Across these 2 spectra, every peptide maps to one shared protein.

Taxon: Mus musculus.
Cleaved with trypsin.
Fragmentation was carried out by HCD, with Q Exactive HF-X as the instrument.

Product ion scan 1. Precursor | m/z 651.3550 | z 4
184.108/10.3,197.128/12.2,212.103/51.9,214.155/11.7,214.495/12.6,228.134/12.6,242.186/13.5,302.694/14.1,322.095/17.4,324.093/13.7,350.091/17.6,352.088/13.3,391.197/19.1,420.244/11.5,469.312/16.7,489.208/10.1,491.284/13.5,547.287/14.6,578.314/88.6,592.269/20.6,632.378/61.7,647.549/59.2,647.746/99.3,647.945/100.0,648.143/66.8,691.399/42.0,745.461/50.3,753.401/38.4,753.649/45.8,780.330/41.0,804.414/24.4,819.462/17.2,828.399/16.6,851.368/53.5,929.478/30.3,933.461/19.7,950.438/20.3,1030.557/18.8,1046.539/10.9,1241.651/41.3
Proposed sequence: LKQVYIPNYNKPNPNQISASSVK [high]
Labelled peaks:
184.108/10.3 none,197.128/12.2 none,212.103/51.9 none,214.155/11.7 none,214.495/12.6 none,228.134/12.6 none,242.186/13.5 b2+,302.694/14.1 none,322.095/17.4 none,324.093/13.7 none,350.091/17.6 none,352.088/13.3 none,391.197/19.1 internal-QVY,420.244/11.5 y4+,469.312/16.7 b4+,489.208/10.1 internal-PNYN,491.284/13.5 y5+,547.287/14.6 none,578.314/88.6 y6+,592.269/20.6 none,632.378/61.7 b5+,647.549/59.2 none,647.746/99.3 none,647.945/100.0 none,648.143/66.8 none,691.399/42.0 y7+,745.461/50.3 b6+,753.401/38.4 none,753.649/45.8 none,780.330/41.0 none,804.414/24.4 none,819.462/17.2 y8+,828.399/16.6 none,851.368/53.5 none,929.478/30.3 y17++,933.461/19.7 none,950.438/20.3 none,1030.557/18.8 y10+,1046.539/10.9 none,1241.651/41.3 y12+

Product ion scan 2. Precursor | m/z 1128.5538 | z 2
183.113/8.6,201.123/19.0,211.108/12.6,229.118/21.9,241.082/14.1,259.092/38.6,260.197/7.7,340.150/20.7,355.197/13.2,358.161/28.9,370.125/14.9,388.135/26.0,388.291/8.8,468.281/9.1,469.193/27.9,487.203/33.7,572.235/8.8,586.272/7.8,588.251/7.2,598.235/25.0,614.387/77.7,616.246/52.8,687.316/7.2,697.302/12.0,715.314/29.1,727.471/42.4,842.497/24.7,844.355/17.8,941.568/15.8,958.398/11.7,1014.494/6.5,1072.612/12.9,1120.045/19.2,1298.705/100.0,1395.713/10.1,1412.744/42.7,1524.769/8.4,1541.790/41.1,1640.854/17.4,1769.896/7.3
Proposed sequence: EVEEEVENPEMVDLPEKLK [high]
Labelled peaks:
183.113/8.6 none,201.123/19.0 a2+,211.108/12.6 b2-H2O+,229.118/21.9 b2+,241.082/14.1 internal-EE-H2O,259.092/38.6 internal-EE,260.197/7.7 y2+,340.150/20.7 b3-H2O+,355.197/13.2 internal-PEK,358.161/28.9 b3+,370.125/14.9 internal-EEE-H2O,388.135/26.0 internal-EEE,388.291/8.8 y3+,468.281/9.1 internal-LPEK,469.193/27.9 b4-H2O+,487.203/33.7 b4+,572.235/8.8 internal-PEMVD,586.272/7.8 none,588.251/7.2 a5+,598.235/25.0 b5-H2O+,614.387/77.7 y5+,616.246/52.8 b5+,687.316/7.2 a6+,697.302/12.0 b6-H2O+,715.314/29.1 b6+,727.471/42.4 y6+,842.497/24.7 y7+,844.355/17.8 b7+,941.568/15.8 y8+,958.398/11.7 b8+,1014.494/6.5 y17++,1072.612/12.9 y9+,1120.045/19.2 precursor-NH3++,1298.705/100.0 y11+,1395.713/10.1 y12-NH3+,1412.744/42.7 y12+,1524.769/8.4 y13-NH3+,1541.790/41.1 y13+,1640.854/17.4 y14+,1769.896/7.3 y15+

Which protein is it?
Metastasis-associated protein MTA1 (Mta1, Q8K4B0).

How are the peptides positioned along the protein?
EVEEEVENPEMVDLPEKLK (82-100), LKQVYIPNYNKPNPNQISASSVK (351-373).

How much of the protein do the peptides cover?
6% (42 of 715 residues).